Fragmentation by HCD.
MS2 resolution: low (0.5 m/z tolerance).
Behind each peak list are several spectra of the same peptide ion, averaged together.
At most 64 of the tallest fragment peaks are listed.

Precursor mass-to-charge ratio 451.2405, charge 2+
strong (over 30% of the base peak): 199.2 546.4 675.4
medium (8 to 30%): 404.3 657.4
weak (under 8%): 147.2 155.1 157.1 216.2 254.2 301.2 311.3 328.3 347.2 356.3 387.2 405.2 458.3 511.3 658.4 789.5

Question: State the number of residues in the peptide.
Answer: It has 9 residues.

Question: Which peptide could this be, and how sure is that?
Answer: ILEAAGDGR
Conf.: 0.99

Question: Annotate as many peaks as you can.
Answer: 347.2 = y3+ | 404.3 = y4+ | 546.4 = y6+ | 675.4 = y7+ | 356.3 = b3+ | 157.1 = y1-H2O+ | 387.2 = y4-NH3+ | 458.3 = y5-NH3+ | 657.4 = y7-H2O+ | 199.2 = a2+ | 328.3 = a3+ | 405.2 = y4+ 13C